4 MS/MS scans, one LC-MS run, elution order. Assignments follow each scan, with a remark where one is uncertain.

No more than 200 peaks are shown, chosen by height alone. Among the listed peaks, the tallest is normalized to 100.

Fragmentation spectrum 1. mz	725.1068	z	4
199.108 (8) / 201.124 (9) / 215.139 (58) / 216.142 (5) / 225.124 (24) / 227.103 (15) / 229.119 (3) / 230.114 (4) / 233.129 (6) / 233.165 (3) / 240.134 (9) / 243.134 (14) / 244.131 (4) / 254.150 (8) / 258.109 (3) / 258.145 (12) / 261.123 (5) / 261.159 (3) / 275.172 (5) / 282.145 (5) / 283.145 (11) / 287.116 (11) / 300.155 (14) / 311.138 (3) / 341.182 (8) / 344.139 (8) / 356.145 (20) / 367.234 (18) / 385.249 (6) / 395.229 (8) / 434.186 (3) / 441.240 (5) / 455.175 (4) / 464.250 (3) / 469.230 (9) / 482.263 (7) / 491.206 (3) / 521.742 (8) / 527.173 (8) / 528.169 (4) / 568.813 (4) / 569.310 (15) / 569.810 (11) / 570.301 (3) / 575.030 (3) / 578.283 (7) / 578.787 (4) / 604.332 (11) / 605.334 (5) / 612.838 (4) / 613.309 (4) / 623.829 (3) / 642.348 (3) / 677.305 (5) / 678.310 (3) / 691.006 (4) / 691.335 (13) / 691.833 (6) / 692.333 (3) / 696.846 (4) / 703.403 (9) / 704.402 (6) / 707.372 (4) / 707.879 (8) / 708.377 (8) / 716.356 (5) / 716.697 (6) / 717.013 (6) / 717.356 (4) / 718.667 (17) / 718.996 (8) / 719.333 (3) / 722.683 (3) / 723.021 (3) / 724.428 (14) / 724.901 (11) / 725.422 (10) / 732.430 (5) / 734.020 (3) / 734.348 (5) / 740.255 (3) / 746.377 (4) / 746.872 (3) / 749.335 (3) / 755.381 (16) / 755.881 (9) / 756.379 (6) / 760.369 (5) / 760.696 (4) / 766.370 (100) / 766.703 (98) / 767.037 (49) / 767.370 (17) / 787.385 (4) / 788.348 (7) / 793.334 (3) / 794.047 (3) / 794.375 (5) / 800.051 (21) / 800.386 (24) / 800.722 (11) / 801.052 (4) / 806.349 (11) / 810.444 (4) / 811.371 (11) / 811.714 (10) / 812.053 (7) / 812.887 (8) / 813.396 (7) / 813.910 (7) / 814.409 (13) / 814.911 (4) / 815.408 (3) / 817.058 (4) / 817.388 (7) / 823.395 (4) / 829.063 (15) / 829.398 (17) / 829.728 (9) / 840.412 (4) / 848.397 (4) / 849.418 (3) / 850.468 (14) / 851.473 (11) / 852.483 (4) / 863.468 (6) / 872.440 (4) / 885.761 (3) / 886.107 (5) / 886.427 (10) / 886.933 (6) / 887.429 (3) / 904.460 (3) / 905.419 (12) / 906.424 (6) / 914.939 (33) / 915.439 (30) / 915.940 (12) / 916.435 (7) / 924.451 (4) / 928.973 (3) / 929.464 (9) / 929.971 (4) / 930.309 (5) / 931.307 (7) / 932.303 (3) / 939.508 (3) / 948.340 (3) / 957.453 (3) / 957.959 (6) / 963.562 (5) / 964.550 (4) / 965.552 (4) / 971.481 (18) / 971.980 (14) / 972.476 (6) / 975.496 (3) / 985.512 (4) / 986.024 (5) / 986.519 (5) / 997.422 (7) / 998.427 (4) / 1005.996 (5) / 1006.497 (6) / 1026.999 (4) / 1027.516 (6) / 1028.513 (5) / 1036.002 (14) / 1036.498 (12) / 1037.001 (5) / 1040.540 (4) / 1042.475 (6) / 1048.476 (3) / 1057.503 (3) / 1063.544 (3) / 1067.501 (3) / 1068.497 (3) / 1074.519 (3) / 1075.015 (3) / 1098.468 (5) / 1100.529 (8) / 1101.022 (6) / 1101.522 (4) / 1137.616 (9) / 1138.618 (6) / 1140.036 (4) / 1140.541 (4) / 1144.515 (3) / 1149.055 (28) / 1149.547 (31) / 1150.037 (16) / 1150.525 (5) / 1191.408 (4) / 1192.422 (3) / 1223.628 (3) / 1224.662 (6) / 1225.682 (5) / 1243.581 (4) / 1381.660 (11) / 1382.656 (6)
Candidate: ELGLSTPEELGFDKPELHVESVFH(cam)M
Chance of being right: 0.65
Other candidates: other 0.35
Identified fragments:
199.108  internal-TP
201.124  internal-LS
215.139  a2
216.142  a2 M+1
225.124  b2-H2O
227.103  internal-PE
229.119  internal-VE
240.134  internal-GLS-H2O
243.134  b2
244.131  internal-DK
258.145  internal-GLS
282.145  b3-H2O
300.155  b3
341.182  internal-DKP
344.139  y2
356.145  internal-PEE
395.229  b4-H2O
469.230  internal-PEEL
482.263  b5-H2O
491.206  y3
521.742  y8++
578.283  y9++
578.787  y9++ M+1
677.305  y5
678.310  y5 M+1
691.006  y17+++
691.335  y11++
691.833  y11++ M+1
692.333  y11++ M+2
734.020  y18+++
734.348  y18+++ M+1
746.377  y12-H2O++
755.381  y12++
755.881  y12++ M+1
756.379  y12++ M+2
766.370  y19+++
766.703  y19+++ M+1
767.037  y19+++ M+2
767.370  y19+++ M+3
788.348  y6-H2O
800.051  y20+++
800.386  y20+++ M+1
800.722  y20+++ M+2
801.052  y20+++ M+3
806.349  y6
812.887  y13++
829.063  y21+++
829.398  y21+++ M+1
829.728  y21+++ M+2
885.761  y23+++
886.427  y14++
886.933  y14++ M+1
887.429  y14++ M+2
905.419  y7
906.424  y7 M+1
914.939  y15++
915.439  y15++ M+1
915.940  y15++ M+2
916.435  y15++ M+3
971.481  y16++
971.980  y16++ M+1
972.476  y16++ M+2
1026.999  y17-H2O++
1036.002  y17++
1036.498  y17++ M+1
1037.001  y17++ M+2
1042.475  y8
1100.529  y18++
1101.022  y18++ M+1
1101.522  y18++ M+2
1140.036  y19-H2O++
1140.541  y19-H2O++ M+1
1149.055  y19++
1149.547  y19++ M+1
1381.660  y11
1382.656  y11 M+1

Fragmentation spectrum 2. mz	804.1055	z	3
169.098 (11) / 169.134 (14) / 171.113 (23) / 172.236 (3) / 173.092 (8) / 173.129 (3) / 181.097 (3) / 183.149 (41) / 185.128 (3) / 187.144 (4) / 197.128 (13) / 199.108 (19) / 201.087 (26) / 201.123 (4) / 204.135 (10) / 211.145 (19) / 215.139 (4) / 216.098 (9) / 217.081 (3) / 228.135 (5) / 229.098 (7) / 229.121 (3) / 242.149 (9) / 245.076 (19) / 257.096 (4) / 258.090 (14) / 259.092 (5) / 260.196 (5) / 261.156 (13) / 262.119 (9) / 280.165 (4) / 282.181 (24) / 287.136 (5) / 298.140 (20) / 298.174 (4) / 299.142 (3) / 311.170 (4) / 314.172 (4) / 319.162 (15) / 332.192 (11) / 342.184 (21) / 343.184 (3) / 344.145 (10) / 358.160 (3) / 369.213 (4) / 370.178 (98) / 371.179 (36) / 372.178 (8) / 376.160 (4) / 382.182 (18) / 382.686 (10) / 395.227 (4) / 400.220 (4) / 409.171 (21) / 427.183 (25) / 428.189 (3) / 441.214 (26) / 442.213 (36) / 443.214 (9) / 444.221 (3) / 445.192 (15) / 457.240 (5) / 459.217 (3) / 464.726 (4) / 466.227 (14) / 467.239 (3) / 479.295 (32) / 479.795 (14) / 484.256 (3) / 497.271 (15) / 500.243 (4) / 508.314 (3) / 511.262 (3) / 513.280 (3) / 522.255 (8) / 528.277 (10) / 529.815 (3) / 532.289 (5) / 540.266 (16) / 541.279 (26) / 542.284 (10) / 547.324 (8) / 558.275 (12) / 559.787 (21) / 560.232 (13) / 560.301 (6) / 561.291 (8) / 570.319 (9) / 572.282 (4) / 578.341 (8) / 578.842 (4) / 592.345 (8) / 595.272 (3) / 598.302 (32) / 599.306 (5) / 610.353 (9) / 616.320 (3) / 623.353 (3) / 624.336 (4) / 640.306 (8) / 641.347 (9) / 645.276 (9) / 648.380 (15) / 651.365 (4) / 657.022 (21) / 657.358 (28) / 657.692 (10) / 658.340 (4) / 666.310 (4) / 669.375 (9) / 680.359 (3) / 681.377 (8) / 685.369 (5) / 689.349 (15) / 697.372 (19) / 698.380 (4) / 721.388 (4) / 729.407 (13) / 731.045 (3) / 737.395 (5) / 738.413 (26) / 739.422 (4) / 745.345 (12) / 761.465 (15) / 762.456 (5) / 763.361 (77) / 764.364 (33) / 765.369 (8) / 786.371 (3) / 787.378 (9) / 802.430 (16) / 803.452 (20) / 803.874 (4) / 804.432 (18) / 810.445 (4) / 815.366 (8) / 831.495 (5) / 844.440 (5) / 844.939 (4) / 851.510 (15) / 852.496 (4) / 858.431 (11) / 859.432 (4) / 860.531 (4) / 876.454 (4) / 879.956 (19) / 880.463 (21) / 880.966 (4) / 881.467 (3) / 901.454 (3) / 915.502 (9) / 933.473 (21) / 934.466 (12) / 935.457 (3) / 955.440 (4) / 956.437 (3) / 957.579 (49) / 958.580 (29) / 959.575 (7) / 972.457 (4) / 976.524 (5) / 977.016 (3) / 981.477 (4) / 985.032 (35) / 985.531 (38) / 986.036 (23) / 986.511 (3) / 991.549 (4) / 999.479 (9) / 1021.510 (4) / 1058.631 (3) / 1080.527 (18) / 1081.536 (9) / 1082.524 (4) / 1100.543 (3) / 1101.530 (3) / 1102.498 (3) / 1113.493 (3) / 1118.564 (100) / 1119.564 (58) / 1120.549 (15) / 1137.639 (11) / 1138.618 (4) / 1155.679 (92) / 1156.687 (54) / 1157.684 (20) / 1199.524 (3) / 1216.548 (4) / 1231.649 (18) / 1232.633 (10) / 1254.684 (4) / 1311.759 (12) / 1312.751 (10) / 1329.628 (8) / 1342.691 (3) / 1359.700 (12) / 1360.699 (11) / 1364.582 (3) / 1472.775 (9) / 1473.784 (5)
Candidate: EDVTLPC(cam)LAVGVPTPVITWTIK via the M+1 peak
Chance of being right: 0.99
Mods: carbamidomethylation on C7
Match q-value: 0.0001
Identified fragments:
217.081  a2
228.135  internal-AVG
245.076  b2
260.196  y2
280.165  internal-VPT-H2O
298.174  internal-VPT
344.145  b3
395.227  internal-VPTP
427.183  b4-H2O
428.189  b4-H2O M+1
442.213  internal-PC(cam)LA
443.214  internal-PC(cam)LA M+1
444.221  internal-PC(cam)LA M+2
445.192  b4
479.295  y8++
479.795  y8++ M+1
484.256  internal-LPC(cam)L
508.314  internal-PTPVI
529.815  y9++
540.266  b5-H2O
541.279  internal-PC(cam)LAV
542.284  internal-PC(cam)LAV M+1
547.324  y4
558.275  b5
578.341  y10++
578.842  y10++ M+1
598.302  internal-PC(cam)LAVG
599.306  internal-PC(cam)LAVG M+1
815.366  b7
860.531  y7
957.579  y8
958.580  y8 M+1
959.575  y8 M+2
981.477  b9-H2O
999.479  b9
1058.631  y9
1080.527  b10-H2O
1081.536  b10-H2O M+1
1155.679  y10
1156.687  y10 M+1
1157.684  y10 M+2
1311.759  y12
1312.751  y12 M+1

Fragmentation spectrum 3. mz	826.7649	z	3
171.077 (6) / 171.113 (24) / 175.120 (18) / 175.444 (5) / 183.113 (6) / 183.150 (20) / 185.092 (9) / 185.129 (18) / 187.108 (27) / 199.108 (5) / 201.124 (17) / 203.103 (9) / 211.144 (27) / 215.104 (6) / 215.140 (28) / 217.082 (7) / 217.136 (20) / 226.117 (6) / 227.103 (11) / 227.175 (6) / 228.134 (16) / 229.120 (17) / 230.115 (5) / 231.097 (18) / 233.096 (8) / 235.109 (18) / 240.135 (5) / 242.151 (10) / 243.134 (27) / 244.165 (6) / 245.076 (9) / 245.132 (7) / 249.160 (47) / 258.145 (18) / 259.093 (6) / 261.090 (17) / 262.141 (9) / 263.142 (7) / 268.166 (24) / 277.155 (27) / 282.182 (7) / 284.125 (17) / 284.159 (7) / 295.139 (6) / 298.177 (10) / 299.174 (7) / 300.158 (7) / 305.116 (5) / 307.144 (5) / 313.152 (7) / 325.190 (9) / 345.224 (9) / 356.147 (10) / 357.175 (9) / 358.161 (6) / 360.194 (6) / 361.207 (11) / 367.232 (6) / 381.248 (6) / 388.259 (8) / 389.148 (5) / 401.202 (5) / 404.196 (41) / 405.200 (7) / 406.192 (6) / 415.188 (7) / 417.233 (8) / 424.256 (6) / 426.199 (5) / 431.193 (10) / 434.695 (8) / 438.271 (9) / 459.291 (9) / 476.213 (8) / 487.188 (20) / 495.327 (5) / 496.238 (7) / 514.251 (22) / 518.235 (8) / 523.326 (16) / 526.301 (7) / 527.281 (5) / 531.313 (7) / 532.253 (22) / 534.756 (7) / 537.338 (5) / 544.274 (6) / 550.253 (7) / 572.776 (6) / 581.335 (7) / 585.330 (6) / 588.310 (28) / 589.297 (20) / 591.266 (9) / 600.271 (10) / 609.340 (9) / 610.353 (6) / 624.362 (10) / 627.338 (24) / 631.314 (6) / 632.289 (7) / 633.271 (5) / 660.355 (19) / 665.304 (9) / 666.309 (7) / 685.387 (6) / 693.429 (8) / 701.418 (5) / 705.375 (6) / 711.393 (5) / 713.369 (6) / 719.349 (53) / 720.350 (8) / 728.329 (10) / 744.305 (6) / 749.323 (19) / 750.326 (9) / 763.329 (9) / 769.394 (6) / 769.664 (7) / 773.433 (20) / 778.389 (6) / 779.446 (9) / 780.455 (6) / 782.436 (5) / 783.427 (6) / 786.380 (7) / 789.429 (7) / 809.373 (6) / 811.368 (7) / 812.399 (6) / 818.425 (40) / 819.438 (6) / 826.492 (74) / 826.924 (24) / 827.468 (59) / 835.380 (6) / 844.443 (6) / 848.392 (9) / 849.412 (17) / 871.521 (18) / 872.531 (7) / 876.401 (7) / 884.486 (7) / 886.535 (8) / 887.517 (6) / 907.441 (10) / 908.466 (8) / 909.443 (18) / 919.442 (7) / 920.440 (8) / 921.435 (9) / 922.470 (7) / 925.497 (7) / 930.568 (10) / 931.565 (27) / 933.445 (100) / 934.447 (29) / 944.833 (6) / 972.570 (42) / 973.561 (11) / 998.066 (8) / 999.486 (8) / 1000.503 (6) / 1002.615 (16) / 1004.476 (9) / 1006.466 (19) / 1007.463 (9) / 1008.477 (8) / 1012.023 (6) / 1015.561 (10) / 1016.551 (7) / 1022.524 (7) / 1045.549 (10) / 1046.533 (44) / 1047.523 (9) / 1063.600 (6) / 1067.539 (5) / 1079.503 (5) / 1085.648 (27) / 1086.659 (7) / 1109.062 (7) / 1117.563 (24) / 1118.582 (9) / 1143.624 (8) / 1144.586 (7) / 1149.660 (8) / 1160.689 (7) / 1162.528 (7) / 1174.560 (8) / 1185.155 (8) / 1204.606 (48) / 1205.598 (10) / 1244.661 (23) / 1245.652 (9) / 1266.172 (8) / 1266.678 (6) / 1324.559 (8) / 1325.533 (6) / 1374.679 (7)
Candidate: TETTVLPSQ(deam)YITQEIIEAVVDK
Chance of being right: 0.80
Other candidates: TETTVLPSQYITQEIIEAVVDK via the M+1 peak 0.10
Identified fragments (first sequence):
203.103  a2
231.097  b2
262.141  y2
361.207  y3
415.188  b4-H2O
514.251  b5-H2O
531.313  y5
532.253  b5
627.338  b6-H2O
660.355  y6
773.433  y7
886.535  y8
908.466  y16-H2O++
1015.561  y9
1143.624  y10
1244.661  y11

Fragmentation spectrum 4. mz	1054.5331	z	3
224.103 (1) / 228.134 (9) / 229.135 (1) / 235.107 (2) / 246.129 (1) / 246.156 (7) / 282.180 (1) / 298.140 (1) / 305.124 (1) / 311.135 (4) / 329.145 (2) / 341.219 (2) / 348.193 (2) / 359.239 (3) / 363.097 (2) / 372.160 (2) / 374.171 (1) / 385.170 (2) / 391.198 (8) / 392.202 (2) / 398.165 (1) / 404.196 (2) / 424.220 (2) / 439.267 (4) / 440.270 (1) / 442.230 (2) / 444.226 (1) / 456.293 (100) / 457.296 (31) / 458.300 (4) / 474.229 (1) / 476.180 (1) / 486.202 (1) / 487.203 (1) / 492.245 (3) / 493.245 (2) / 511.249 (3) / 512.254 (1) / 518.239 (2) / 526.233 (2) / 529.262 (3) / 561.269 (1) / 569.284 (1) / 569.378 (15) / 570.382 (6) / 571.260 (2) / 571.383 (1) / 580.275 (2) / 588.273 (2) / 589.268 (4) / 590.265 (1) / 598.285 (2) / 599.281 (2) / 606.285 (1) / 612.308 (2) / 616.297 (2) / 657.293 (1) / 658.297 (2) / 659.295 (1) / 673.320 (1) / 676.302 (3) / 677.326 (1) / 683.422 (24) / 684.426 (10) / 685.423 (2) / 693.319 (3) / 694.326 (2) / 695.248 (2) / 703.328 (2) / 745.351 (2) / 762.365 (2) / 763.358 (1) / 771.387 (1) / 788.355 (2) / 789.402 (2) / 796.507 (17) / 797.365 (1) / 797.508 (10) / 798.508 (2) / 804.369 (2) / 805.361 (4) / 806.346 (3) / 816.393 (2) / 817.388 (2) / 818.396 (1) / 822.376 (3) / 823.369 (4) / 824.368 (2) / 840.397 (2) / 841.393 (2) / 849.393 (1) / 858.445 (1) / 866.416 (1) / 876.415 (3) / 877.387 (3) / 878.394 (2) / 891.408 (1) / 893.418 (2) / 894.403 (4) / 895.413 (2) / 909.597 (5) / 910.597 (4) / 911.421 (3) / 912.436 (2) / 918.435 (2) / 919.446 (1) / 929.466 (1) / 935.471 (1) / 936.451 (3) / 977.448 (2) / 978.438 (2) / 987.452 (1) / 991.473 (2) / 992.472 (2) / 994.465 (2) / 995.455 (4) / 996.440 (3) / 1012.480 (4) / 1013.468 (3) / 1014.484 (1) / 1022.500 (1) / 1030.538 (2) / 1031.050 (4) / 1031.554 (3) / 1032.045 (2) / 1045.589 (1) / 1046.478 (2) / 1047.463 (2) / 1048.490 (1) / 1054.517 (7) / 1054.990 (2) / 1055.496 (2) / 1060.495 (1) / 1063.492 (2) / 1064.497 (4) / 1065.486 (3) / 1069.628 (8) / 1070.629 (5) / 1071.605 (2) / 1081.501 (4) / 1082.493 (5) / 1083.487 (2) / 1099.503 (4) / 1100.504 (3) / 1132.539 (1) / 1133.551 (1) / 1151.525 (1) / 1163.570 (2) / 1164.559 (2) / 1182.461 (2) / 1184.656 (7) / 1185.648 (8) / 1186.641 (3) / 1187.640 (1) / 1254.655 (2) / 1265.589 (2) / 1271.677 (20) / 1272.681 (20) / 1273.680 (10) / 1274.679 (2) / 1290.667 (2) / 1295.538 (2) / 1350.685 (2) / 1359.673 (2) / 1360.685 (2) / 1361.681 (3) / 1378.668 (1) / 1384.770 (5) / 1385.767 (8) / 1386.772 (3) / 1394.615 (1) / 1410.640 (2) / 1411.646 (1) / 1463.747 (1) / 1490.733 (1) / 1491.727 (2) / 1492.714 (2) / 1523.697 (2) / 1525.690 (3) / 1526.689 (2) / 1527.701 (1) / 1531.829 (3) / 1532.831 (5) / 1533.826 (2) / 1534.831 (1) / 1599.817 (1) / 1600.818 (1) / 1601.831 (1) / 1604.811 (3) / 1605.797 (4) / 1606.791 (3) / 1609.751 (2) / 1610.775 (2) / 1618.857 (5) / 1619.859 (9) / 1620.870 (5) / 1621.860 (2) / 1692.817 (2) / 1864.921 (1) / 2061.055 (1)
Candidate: NLYTNSFATSPSGSISFLSDC(cam)LLNIPIAR via the M+3 peak
Chance of being right: 0.99
Mods: carbamidomethylation on C21
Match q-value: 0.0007
Identified fragments:
228.134  b2
235.107  internal-SF
246.156  y2
282.180  internal-PIA
329.145  internal-SPSG
341.219  internal-LLN
348.193  internal-ISF
359.239  y3
363.097  internal-SDC(cam)
374.171  b3-NH3
391.198  b3
392.202  b3 M+1
439.267  y4-NH3
440.270  y4-NH3 M+1
442.230  internal-PSGSI
456.293  y4
457.296  y4 M+1
458.300  y4 M+2
474.229  b4-H2O
476.180  internal-LSDC(cam)
492.245  b4
493.245  b4 M+1
529.262  internal-PSGSIS
569.378  y5
570.382  y5 M+1
571.383  y5 M+2
588.273  b5-H2O
589.268  b5-NH3
606.285  b5
676.302  b6-NH3
683.422  y6
684.426  y6 M+1
685.423  y6 M+2
693.319  b6
694.326  b6 M+1
796.507  y7
797.508  y7 M+1
798.508  y7 M+2
822.376  b7-H2O
823.369  b7-NH3
824.368  b7-NH3 M+1
840.397  b7
841.393  b7 M+1
893.418  b8-H2O
894.403  b8-NH3
895.413  b8-NH3 M+1
909.597  y8
910.597  y8 M+1
911.421  b8
994.465  b9-H2O
995.455  b9-NH3
1012.480  b9
1030.538  y19++
1069.628  y9
1070.629  y9 M+1
1081.501  b10-H2O
1082.493  b10-NH3
1099.503  b10
1100.504  b10 M+1
1184.656  y10
1254.655  y11-NH3
1265.589  b12-H2O
1271.677  y11
1272.681  y11 M+1
1273.680  y11 M+2
1274.679  y11 M+3
1384.770  y12
1385.767  y12 M+1
1386.772  y12 M+2
1410.640  b14-NH3
1411.646  b14-NH3 M+1
1523.697  b15-NH3
1531.829  y13
1532.831  y13 M+1
1533.826  y13 M+2
1534.831  y13 M+3
1609.751  b16-H2O
1618.857  y14
1619.859  y14 M+1
1620.870  y14 M+2
1621.860  y14 M+3

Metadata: Source species: Psylliodes chrysocephalus. Recorded for this sample: material: whole body, adult females (pool of 4). The protease here was trypsin. The spectra come from Q Exactive, and fragmentation was by HCD.